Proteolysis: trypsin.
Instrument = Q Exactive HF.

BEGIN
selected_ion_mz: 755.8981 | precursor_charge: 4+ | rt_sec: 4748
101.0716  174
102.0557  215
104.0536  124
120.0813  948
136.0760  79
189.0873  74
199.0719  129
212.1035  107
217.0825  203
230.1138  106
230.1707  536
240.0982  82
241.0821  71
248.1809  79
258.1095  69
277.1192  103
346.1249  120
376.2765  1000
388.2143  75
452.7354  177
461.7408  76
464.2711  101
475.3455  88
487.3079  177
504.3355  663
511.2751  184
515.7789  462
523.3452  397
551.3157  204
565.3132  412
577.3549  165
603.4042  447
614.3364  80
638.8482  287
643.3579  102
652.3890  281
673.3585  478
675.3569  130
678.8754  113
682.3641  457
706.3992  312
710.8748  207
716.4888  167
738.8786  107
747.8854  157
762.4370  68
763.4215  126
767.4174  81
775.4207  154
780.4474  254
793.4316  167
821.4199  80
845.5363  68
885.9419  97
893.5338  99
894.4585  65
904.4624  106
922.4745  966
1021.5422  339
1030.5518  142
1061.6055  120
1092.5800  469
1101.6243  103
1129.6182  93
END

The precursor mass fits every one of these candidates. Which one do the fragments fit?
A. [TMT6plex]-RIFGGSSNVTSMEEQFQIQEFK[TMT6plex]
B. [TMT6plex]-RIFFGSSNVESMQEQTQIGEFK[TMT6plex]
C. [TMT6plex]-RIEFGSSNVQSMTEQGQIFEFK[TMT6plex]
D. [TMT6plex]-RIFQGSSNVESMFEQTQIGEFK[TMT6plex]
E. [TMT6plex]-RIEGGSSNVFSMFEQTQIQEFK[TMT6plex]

Option E, [TMT6plex]-RIEGGSSNVFSMFEQTQIQEFK[TMT6plex]. How many b and y ions does each candidate match? 5 for A, 3 for B, 3 for C, 3 for D and 14 for E.

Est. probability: 0.99
Matched peaks:
376.2765	y1
120.0813	imm F
230.1707	whole tag
673.3585	b11-18^2
515.7789	b8^2
682.3641	b11^2
565.3132	b9^2
523.3452	y2
638.8482	b10^2
652.3890	y3
780.4474	y4
102.0557	imm E
101.0716	imm Q
747.8854	b12^2
1030.5518	b8
763.4215	y4-17
104.0536	imm M
212.1035	QT-18 internal
738.8786	b12-18^2
230.1138	QT internal
277.1192	FE internal
1101.6243	a9
893.5338	y5
885.9419	b14^2
1129.6182	b9
240.0982	EQ-18 internal
821.4199	b13^2
258.1095	EQ internal
762.4370	y4-18
Probably co-isolated: [TMT6plex]-AYLESEVAISEELVQK[TMT6plex], charge 3, m/z 756.09; its peaks: b2 464.2711, y2 504.3355, b3 577.3549, y3 603.4042, b4 706.3992, y4 716.4888, b5 793.4316, y5 845.5363, b6 922.4745, b7 1021.5422, y7 1061.6055, b8 1092.5800